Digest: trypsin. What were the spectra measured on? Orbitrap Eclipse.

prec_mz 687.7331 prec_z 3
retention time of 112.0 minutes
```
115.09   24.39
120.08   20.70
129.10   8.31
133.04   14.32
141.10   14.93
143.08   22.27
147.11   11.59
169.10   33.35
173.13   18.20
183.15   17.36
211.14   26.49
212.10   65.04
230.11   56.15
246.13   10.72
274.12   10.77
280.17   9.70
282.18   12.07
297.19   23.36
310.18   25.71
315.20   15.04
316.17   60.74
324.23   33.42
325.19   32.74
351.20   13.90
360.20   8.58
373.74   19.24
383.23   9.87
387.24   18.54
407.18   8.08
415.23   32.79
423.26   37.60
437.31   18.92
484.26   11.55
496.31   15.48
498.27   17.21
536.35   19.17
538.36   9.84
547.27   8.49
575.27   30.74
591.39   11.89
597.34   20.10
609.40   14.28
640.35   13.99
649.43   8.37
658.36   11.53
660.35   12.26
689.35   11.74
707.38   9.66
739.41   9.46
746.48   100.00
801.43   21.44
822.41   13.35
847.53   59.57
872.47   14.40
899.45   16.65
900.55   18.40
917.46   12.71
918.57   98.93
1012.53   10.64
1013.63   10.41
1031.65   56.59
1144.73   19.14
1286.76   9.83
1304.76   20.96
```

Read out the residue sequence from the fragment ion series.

Charge 3+ and m/z 687.7331 put the neutral mass of the precursor at 2060.177 Da.

Here is the y series, read from the C-terminus and starting from water plus a proton (19.018):
y1 147.11: +128.09 = K
y2 310.18: +163.07 = Y
y3 423.26: +113.08 = L/I
y4 536.35: +113.09 = L/I
y5 649.43: +113.08 = L/I
y6 746.48: +97.05 = P
y7 847.53: +101.05 = T
y8 918.57: +71.04 = A
y9 1031.65: +113.08 = L/I
y10 1144.73: +113.08 = L/I
y11 1304.76: +160.03 = C(+57.02)
Step from the last y ion to MH+: 756.42 = a stretch of undetermined residues

b fragments, read from the N-terminus, starting with one proton (1.007):
b2 143.08: +142.07 = possibly A + A
b3 230.11: +87.03 = S
b? 658.36: +428.25 = a stretch of undetermined residues
b? 917.46: +259.10 = a mass that would fit C(+57.02) + V, or M + Q

The complement of y 1304.76 lies 99.07 from b 658.36: V

Reading, N- to C-terminus: <142.07>S<428.25>VC(+57.02)LLATPLLLYK (unresolved stretches are given as masses). I and L are not distinguished.

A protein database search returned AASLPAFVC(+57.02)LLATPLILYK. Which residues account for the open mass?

AA accounts for the 142.07 gap (calc. 142.074).
LPAF accounts for the 428.25 gap (calc. 428.242).
Calculated mass 2060.174 Da; observed 2060.177 Da.

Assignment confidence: almost certain, 99%
Fragment annotation: 746.48 [y6] | 918.57 [y8] | 212.10 [b3-H2O] | 316.17 [PAF internal] | 847.53 [y7] | 1031.65 [y9] | 230.11 [b3] | 423.26 [y3] | 324.23 [PLI internal] | 169.10 [PA internal] | 415.23 [PAFV internal] | 325.19 [b4-H2O] | 575.27 [PAFVC(+57.02) internal] | 211.14 [LP internal] | 310.18 [y2] | 115.09 [a2] | 143.08 [b2] | 1304.76 [y11] | 120.08 [immonium F] | 373.74 [y6^2] | 536.35 [y4] | 1144.73 [y10] | 437.31 [PLIL internal] | 900.55 [y8-H2O] | 183.15 [LP-CO internal] | 899.45 [b9-H2O] | 141.10 [PA-CO internal] | 133.04 [immonium C(cam)] | 640.35 [b7-H2O] | 917.46 [b9] | 282.18 [LPA internal] | 147.11 [y1] | 658.36 [b7] | 274.12 [C(+57.02)L internal] | 246.13 [C(+57.02)L-CO internal] | 1012.53 [b10-H2O] | 383.23 [LATP internal] | 1286.76 [y11-H2O] | 739.41 [b8-H2O] | 649.43 [y5] | 129.10 [y1-H2O] | 407.18 [FVC(+57.02) internal]